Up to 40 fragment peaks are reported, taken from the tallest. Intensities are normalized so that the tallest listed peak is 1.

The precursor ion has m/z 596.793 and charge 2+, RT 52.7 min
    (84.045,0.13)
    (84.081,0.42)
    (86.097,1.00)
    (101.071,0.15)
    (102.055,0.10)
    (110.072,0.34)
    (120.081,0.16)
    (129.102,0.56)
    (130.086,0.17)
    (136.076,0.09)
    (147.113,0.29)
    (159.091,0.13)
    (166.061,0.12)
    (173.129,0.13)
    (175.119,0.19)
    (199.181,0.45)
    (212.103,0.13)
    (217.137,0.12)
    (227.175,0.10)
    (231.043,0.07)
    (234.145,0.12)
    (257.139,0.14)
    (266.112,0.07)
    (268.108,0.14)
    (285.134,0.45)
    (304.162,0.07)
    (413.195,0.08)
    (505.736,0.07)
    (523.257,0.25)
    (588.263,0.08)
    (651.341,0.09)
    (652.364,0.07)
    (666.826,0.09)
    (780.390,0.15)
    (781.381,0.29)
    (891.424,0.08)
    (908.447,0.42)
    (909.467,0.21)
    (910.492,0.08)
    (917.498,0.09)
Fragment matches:
175.119	y1 +R
651.341	y5
780.390	y6 +E
908.447	y7 +Q
523.257	y8^2+ +H
285.134	b2 +FH
413.195	b3 +Q
891.424	y7-17
257.139	a2
84.045	immonium E-18
101.071	immonium Q
102.055	immonium E
110.072	immonium H
120.081	immonium F
Assignment: FHQEVETFR
P(correct): 0.99
Competing matches: none found
Molecular formula: C54H77N15O16; Theoretical neutral mass: 1191.5673 Da; Matched intensity: 35%; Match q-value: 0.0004; Measured neutral mass: 1191.571 Da; Order not shown by the fragments: V5-F8

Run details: Species in the dataset: Homo sapiens and Mus musculus. Digestion was done with trypsin. MS/MS acquired on Q Exactive.